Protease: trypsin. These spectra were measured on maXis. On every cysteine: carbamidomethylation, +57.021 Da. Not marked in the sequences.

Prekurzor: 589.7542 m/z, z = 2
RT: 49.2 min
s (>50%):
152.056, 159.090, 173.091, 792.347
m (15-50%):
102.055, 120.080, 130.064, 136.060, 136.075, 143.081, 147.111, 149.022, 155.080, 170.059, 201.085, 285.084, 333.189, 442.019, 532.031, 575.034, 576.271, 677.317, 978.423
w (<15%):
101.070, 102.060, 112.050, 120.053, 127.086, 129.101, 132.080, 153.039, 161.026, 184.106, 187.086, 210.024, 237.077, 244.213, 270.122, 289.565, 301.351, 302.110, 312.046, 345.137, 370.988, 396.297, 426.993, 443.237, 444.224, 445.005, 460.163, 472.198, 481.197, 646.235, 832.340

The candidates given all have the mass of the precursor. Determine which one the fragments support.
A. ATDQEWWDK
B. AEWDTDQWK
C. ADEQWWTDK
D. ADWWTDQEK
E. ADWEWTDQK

The answer is AEWDTDQWK, option B. Matches among the b and y ions: 2 for A, 7 for B, 1 for C, 1 for D and 2 for E.

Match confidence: 99%
Peaks accounted for:
* 159.09 = imm(W)
* 173.09 = a_2
* 792.35 = y_6
* 978.42 = y_7
* 677.32 = y_5
* 201.09 = b_2
* 102.06 = imm(E)
* 333.19 = y_2
* 576.27 = y_4
* 147.11 = y_1
* 129.10 = y_1-18
* 443.24 = y_3-18
* 302.11 = int WD
* 481.20 = y_7-17^2+
* 345.14 = int TDQ
* 460.16 = int DTDQ
* 444.22 = y_3-17
* 101.07 = imm(Q)